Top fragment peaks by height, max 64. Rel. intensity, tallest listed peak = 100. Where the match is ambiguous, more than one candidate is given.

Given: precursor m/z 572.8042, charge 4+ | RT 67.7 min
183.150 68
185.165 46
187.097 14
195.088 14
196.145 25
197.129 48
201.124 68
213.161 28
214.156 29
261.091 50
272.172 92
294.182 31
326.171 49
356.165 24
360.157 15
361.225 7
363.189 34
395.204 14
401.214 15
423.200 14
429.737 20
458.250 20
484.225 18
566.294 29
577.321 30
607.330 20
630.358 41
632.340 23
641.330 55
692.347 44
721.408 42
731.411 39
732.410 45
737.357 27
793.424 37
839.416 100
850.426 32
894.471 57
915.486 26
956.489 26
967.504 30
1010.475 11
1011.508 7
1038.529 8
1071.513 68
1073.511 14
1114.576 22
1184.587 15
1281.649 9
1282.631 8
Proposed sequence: FGAIKDVYLPIDYYTKEPR [high]
Modified residues: none; Chemical formula: C109H162N24O30; Precursor error: -0.5 ppm; Matched intensity: 33%; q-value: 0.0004; Protein: Serine/arginine-rich splicing factor 12 (PF3D7_0503300, Q8I468); Position in protein: 35-53; Observed mass: 2287.188 Da
Marked peaks:
272.172  y2
326.171  int PID
401.214  y3
630.358  y5
632.340  b6
641.330  y10^2
731.411  b7
793.424  y6
894.471  b8
956.489  y7
1071.513  y8
1184.587  y9
1281.649  y10

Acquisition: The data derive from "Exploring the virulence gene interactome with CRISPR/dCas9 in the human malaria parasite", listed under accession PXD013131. The biological material was derived from Plasmodium falciparum 3D7. The peptides come from proteins digested with trypsin. MS/MS on Q Exactive HF-X, fragmentation by HCD.